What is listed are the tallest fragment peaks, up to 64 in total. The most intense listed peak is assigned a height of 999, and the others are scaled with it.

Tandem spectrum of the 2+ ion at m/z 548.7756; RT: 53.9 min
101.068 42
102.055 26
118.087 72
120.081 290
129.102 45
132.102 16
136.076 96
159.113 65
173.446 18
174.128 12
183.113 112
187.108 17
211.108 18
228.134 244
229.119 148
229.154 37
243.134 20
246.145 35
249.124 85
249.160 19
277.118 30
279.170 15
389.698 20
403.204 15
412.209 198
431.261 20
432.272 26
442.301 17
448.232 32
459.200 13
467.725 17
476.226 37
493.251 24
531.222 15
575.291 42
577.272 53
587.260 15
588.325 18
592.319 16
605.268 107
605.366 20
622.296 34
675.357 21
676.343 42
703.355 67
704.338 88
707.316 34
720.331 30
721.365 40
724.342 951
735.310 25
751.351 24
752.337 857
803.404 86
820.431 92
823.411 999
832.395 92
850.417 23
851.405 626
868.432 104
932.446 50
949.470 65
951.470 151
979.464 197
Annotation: 102.055: E immonium | 118.087: y1 | 120.081: F immonium | 228.134: y2-H2O | 229.119: y2-NH3 | 246.145: y2 | 249.124: a2 | 277.118: b2 | 476.226: int. DRGF | 531.222: b4-NH3 | 577.272: a5 | 587.260: b5-H2O | 605.268: b5 | 724.342: a6 | 735.310: b6-NH3 | 752.337: b6 | 803.404: y7-NH3 | 820.431: y7 | 823.411: a7 | 851.405: b7 | 932.446: y8-NH3 | 949.470: y8 | 951.470: a8 | 979.464: b8
Rank 1: FEDRGFVQV
ID confidence: firm, 99%
Modifications: none
Intensity explained: 77%
Cleavages seen: 6 of 8
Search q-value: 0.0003
Source protein: Arginine--tRNA ligase, cytoplasmic (RARS1, P54136)
Taxon: Homo sapiens
Measured neutral mass: 1095.537 Da
Residues whose order the peaks leave open: D3-G5

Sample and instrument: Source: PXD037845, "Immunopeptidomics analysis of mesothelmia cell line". Taxonomy: Homo sapiens. The peptides were not produced by a protease digestion step. Measured on Orbitrap Fusion.